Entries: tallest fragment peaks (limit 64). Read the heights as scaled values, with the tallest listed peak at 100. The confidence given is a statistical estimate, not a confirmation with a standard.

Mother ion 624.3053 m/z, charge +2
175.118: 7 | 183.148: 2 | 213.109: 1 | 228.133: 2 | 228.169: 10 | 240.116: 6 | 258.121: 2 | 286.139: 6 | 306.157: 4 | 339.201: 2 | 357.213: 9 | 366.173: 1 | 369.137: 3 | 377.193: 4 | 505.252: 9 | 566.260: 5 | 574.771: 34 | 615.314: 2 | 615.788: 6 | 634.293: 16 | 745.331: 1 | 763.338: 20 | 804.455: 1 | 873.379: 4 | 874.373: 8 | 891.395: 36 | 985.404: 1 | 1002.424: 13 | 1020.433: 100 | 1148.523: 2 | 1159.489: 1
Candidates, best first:
- VKEQEEQAMR | 99%
PTMs: none
Monoisotopic mass: 1246.5976 Da
Bond coverage: 9 of 9
Order not fixed by the main ion series: none
Peak assignments: 175.118 y1+; 306.157 y2+; 377.193 y3+; 505.252 y4+; 634.293 y5+; 763.338 y6+; 891.395 y7+; 1020.433 y8+; 1148.523 y9+; 574.771 y9++; 228.169 b2+; 357.213 b3+; 745.331 y6-H2O+; 873.379 y7-H2O+; 874.373 y7-NH3+; 1002.424 y8-H2O+; 566.260 y9-NH3++; 339.201 b3-H2O+; 615.788 parent-NH3++

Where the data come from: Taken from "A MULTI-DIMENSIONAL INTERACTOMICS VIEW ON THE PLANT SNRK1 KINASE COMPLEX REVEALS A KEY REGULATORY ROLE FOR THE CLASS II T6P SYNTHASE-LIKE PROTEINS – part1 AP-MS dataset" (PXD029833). The sample was obtained from Arabidopsis thaliana. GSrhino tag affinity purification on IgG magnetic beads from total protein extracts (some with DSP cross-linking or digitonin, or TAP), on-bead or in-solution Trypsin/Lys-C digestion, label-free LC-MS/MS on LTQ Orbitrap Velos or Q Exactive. Protein cleavage by trypsin.